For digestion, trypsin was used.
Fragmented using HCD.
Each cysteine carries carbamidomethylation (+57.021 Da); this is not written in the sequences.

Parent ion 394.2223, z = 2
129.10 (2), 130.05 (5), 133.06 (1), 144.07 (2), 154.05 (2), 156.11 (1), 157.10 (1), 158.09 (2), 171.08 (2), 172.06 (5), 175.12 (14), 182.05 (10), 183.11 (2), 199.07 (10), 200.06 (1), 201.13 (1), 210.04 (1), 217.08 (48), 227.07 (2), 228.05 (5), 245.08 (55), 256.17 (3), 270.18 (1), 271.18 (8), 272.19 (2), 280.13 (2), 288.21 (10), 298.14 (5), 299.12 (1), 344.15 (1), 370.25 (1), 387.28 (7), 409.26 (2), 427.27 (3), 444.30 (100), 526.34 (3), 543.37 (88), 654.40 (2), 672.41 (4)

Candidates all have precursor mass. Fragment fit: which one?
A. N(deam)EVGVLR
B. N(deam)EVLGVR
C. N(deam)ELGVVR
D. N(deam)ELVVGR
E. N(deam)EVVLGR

Result: A, N(deam)EVGVLR.

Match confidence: very high, 99%
Peaks accounted for: VG-CO internal = 129.10; VG internal = 157.10; y1-NH3 = 158.09; y1 = 175.12; a2 = 217.08; b2-H2O = 227.07; b2-NH3 = 228.05; b2 = 245.08; VGV internal = 256.17; GVL internal = 270.18; y2-NH3 = 271.18; y5++ = 272.19; y2 = 288.21; b3 = 344.15; y3-NH3 = 370.25; y3 = 387.28; y4-NH3 = 427.27; y4 = 444.30; y5-NH3 = 526.34; y5 = 543.37; y6-H2O = 654.40; y6 = 672.41